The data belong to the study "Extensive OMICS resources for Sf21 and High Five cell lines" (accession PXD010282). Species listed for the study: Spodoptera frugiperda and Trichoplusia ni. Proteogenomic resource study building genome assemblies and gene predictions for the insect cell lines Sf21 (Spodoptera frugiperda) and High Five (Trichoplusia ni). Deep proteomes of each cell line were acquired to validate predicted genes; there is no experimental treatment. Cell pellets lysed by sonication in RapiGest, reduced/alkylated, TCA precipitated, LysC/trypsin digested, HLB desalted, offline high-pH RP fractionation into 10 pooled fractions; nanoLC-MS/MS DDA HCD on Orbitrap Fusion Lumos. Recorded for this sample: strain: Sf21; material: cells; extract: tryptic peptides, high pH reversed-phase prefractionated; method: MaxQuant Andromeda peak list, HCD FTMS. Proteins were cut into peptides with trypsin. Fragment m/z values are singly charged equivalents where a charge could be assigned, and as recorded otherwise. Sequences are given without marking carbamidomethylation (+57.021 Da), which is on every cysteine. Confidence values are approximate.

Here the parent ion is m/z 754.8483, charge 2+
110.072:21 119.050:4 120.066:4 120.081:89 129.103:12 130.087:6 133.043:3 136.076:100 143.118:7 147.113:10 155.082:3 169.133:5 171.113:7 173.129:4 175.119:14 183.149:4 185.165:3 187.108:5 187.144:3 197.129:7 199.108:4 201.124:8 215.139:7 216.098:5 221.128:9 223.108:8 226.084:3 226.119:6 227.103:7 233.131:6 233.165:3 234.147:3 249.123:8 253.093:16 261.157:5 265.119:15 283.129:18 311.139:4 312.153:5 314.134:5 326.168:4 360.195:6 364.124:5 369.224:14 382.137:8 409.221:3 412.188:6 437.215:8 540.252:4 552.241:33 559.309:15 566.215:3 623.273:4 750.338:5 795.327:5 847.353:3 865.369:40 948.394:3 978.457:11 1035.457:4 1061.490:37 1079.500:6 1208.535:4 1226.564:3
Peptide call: AVEHDPTDITFYT - high
Elemental formula: C68H97N15O24 | Calculated monoisotopic mass: 1507.6831 Da | Mass error: -0.7 ppm | Explained intensity: 72% | Backbone bonds with an ion: 9 of 12 | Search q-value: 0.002 | Neutral mass: 1507.682 Da | Termini: one end was not made by the enzyme | Order taken from the database: A1-V2, E3-H4, P6-T7
Assigned peaks: 136.076: imm. Y, 120.081: imm. F, 865.369: b8, 1061.490: b10-18, 552.241: b5, 110.072: imm. H, 283.129: y2, 253.093: int HD, 265.119: y2-18, 978.457: b9, 221.128: int TF-28, 382.137: int EHD, 437.215: b4, 249.123: int TF, 197.129: int IT-18, 215.139: int IT, 171.113: b2, 143.118: a2, 1079.500: b10, 412.188: y3-18, 314.134: int DPT, 364.124: int EHD-18, 750.338: b7, 311.139: int FY, 199.108: int PT, 540.252: b10(2+), 120.066: y1, 1226.564: b11, 409.221: a4, 187.144: int IT-28, 847.353: b8-18